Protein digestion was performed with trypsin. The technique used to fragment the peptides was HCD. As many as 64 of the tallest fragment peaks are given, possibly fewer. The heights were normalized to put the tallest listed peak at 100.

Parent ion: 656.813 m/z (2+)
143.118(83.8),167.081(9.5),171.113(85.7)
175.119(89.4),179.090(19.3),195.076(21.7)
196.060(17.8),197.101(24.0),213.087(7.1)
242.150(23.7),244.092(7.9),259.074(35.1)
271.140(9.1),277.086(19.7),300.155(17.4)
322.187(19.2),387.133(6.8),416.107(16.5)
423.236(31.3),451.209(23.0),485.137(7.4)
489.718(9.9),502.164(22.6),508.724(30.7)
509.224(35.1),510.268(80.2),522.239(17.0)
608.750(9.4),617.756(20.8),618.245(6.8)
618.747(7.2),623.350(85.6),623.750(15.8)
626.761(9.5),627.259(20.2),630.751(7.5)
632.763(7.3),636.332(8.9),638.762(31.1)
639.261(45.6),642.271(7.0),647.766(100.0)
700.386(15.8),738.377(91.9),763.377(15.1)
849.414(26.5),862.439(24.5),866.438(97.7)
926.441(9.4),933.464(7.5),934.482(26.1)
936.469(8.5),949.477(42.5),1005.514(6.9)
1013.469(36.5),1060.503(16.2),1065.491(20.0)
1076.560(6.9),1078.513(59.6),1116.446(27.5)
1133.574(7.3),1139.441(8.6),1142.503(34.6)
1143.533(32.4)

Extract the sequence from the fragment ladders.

Neutral mass 1311.611 Da (precursor m/z 656.813, 2+).

y ions: C-terminus first, starting mass water plus a proton (19.018):
y1 175.119: +156.101 = R
y2 322.187: +147.068 = F
y3 423.236: +101.049 = T
y4 510.268: +87.032 = S
y5 623.350: +113.082 = L/I
y6 738.377: +115.027 = D
y7 866.438: +128.061 = Q
y8 1013.469: +147.031 = M(+15.99)
The whole peptide (MH+) lies 299.15 above the last y ion, matching tentatively L/I + W, order unknown

b ions in order from the N-terminus, measured from a proton (1.007):
b2 171.113: +170.106 = tentatively A + V, or G + L/I, order unknown
b3 300.155: +129.042 = E

Result: [gap 170.106]EM(ox)QDLSTFR, incomplete where a mass is shown. Mass does not tell L from I, so L stands for either.

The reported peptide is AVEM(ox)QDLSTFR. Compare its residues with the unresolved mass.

170.106 Da is AV, whose residues add up to 170.106.
Total: 1311.613 Da calculated, 1311.611 Da from the precursor.

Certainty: very high
Explained peaks:
- 175.119: y1
- 322.187: y2
- 423.236: y3
- 510.268: y4
- 623.350: y5
- 738.377: y6
- 866.438: y7
- 1013.469: y8
- 171.113: b2
- 300.155: b3
- 849.414: y7-NH3
- 949.477: y8-CH4SO
- 1078.513: y9-CH4SO
- 143.118: a2
- 244.092: internal-QD
- 259.074: internal-EM(ox)-H2O
- 277.086: internal-EM(ox)